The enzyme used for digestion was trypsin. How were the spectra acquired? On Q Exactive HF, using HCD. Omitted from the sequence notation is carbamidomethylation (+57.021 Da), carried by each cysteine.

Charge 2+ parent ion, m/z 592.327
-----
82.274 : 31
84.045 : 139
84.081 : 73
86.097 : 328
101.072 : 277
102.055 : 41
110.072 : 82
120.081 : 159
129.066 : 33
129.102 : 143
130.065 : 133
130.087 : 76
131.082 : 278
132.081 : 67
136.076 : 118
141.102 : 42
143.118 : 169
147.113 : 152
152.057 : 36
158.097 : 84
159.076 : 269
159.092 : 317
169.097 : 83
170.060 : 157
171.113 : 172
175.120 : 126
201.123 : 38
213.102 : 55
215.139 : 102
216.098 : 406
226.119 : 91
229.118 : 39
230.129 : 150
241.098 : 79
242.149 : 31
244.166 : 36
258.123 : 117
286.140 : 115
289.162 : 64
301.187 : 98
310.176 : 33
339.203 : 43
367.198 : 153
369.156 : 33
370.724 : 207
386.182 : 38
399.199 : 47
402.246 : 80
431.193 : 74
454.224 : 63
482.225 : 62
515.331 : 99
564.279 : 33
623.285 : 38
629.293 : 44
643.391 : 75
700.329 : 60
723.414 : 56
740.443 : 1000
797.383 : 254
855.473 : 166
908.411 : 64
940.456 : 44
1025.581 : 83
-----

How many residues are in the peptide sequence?
Its length is 11 residues.

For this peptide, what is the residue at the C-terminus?
Arginine, R.

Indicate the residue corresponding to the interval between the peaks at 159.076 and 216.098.
The gap equals 57.022 and corresponds to glycine (G), which has a residue mass of 57.021.

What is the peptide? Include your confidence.
1) SAGLDPQLLNR	99%

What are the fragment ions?
* 175.120 = y1
* 289.162 = y2
* 402.246 = y3
* 515.331 = y4
* 643.391 = y5
* 740.443 = y6
* 370.724 = y6^2
* 855.473 = y7
* 1025.581 = y9
* 159.076 = b2
* 216.098 = b3
* 723.414 = y6-NH3
* 131.082 = a2
* 129.066 = internal AG
* 143.118 = internal GL-CO
* 171.113 = internal GL
* 201.123 = internal LD-CO
* 226.119 = internal PQ
* 229.118 = internal LD
* 242.149 = internal QL
* 286.140 = internal GLD
* 339.203 = internal PQL
* 84.045 = imm Q-NH3
* 86.097 = imm L/I
* 101.072 = imm Q
Another precursor seems to contribute: WAQPAFDGYK, charge 2, m/z 591.78; its peaks: y1 147.113, b2 258.123, y2 310.176, y3 367.198, b3 386.182, y4 482.225, y5 629.293, y6 700.329, y7 797.383